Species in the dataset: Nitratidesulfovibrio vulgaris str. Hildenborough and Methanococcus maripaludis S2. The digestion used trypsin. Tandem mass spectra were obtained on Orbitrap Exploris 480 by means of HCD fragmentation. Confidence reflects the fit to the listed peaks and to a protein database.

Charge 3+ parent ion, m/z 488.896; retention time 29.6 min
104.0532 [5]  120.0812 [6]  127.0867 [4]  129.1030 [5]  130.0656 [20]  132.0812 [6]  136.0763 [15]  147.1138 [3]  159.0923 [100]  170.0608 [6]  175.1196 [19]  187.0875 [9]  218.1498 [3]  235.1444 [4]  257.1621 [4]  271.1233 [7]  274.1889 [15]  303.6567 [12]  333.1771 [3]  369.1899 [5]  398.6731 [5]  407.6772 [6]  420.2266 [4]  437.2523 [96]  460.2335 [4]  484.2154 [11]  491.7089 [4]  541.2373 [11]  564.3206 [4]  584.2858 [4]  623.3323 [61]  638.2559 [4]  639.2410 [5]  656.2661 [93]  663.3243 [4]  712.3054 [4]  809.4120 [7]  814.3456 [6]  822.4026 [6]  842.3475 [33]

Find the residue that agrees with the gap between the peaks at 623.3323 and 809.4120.
Between the peaks lies a gap of 186.0797, matching tryptophan (W), for which the residue mass is 186.0793.

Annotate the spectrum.
175.1196 (y1+ +R), 274.1889 (y2+ +V), 437.2523 (y3+ +Y), 623.3323 (y4+ +W), 809.4120 (y5+ +W), 369.1899 (b3+ +RPD), 484.2154 (b4+ +D), 541.2373 (b5+ +G), 271.1233 (b5++), 656.2661 (b6+ +D), 842.3475 (b7+ +W), 257.1621 (y2-NH3+), 420.2266 (y3-NH3+), 303.6567 (y4-NH3++), 638.2559 (b6-H2O+), 639.2410 (b6-NH3+), 814.3456 (a7+), 136.0763 (imm(Y)), 159.0923 (imm(W))

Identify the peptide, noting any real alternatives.
RPDDGDWWYVR
Probability: 99%

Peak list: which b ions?
b3, b4, b5, b6 and b7.

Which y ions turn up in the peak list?
y1, y2, y3, y4 and y5.